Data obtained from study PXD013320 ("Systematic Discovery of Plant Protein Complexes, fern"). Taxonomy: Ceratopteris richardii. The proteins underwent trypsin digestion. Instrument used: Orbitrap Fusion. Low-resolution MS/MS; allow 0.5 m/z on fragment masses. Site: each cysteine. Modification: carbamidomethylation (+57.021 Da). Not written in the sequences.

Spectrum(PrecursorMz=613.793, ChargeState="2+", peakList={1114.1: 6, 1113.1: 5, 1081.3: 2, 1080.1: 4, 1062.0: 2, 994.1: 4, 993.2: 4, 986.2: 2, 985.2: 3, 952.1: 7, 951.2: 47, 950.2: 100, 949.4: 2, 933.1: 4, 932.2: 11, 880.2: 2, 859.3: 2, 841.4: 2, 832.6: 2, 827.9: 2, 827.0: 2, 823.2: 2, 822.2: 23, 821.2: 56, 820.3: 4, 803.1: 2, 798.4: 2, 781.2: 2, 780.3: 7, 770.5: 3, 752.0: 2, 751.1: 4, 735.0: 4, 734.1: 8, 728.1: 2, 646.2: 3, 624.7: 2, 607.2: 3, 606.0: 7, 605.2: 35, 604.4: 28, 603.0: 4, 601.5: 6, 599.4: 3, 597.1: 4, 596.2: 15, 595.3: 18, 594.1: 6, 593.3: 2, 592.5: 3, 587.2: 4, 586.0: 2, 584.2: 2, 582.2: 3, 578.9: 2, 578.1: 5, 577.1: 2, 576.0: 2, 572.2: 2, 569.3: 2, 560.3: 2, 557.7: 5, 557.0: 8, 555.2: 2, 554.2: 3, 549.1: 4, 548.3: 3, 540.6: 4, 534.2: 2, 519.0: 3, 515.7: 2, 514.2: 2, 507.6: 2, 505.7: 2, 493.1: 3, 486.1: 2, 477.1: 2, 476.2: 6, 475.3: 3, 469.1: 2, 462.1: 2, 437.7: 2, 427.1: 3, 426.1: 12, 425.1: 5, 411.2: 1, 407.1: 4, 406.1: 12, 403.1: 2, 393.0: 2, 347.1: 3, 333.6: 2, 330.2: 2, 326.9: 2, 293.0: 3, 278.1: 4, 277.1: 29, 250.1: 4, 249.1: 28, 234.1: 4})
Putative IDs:
  LYESEEELSK [99%]
Modifications: none; Calculated monoisotopic mass: 1225.5714 Da; Matched intensity: 62%; Bond coverage: 8 of 9; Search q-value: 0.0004; Measured neutral mass: 1225.571 Da; Residues the ladder does not order: S9-K10
Ions assigned: y2 at 234.1 | y3 at 347.1 | y4 at 476.2 | y5 at 605.2 | y7 at 821.2 | y8 at 950.2 | y9^2 at 557.0 | b2 at 277.1 | b3 at 406.1 | b4 at 493.1 | b6 at 751.1 | b7 at 880.2 | b8 at 993.2 | y5-H2O at 587.2 | y7-H2O at 803.1 | y8-H2O at 932.2 | a2 at 249.1 | p-H2O^2 at 604.4 | b3 isotope at 407.1 | y4 isotope at 477.1 | b6 isotope at 752.0 | y7 isotope at 822.2 | y8-H2O isotope at 933.1 | y8 isotope at 951.2 | b8 isotope at 994.1